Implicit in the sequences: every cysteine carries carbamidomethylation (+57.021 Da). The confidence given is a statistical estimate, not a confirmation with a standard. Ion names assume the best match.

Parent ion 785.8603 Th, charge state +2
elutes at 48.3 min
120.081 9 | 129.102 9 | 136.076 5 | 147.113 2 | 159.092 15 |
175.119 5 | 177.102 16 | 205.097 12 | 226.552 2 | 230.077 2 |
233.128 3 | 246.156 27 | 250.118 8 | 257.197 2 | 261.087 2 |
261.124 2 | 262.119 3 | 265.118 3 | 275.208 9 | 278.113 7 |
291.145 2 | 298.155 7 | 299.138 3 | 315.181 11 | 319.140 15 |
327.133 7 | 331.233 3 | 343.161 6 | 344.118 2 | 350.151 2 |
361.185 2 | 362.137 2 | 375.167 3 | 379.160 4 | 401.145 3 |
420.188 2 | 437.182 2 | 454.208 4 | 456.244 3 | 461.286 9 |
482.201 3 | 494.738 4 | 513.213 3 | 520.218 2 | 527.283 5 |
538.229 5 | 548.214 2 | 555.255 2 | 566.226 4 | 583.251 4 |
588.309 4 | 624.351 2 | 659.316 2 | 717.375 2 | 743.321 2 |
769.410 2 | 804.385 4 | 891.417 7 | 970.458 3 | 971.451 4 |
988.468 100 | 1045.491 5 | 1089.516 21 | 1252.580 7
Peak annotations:
175.119  y1 +R
246.156  y2 +A
361.185  y3 +D
588.309  y5 +NI
804.385  y7 +SE
891.417  y8 +S
988.468  y9 +P
494.738  y9++
1089.516  y10 +T
1252.580  y11 +Y
205.097  b2 +GF
319.140  b3 +N
482.201  b4 +Y
583.251  b5 +T
970.458  y9-H2O
971.451  y9-NH3
566.226  b5-NH3
177.102  a2
291.145  a3
454.208  a4
555.255  a5
250.118  internal-NY-CO
262.119  internal-FN
265.118  internal-YT
278.113  internal-NY
343.161  internal-NID
379.160  internal-NYT
120.081  imm(F)
136.076  imm(Y)
Best candidate: GFNYTPSSENIDAR (high)
Elemental formula: C67H99N19O25
Precursor error: +0.1 ppm
Share of listed intensity explained: 68%
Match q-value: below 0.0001
Source protein: Ketoreductase domain-containing protein (Ferpe_0886, H9UBV5)
Residues: 35-48
Species: Fervidobacterium pennivorans

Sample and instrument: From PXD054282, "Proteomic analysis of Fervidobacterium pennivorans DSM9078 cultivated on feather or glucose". Sample species: Fervidobacterium pennivorans DSM 9078. Conditions of this sample: strain: DSM 9078; genome: CP003260. Proteolytic enzyme: trypsin. The mass spectrometer used for acquisition was Orbitrap Exploris 480.